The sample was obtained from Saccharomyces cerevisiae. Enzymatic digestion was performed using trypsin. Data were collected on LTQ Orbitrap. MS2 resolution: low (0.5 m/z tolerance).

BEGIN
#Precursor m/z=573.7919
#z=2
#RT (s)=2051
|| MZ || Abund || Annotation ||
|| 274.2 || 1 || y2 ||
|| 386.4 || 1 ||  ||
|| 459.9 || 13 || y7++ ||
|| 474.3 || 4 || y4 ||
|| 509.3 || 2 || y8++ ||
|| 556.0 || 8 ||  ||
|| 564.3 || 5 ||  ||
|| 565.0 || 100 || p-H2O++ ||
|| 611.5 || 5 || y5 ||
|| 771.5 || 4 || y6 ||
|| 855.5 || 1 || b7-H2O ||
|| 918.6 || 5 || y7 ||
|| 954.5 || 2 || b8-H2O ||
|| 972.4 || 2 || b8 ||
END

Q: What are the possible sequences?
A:
1. EVFC(cam)HSLVR, secure, 99%

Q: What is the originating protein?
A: Valine--tRNA ligase, mitochondrial (VAS1, P07806), residues 689 to 697.

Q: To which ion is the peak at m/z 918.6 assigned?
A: The ion observed at m/z 918.6 is y7. It represents the last 7 residues (FCHSLVR), charge 1+.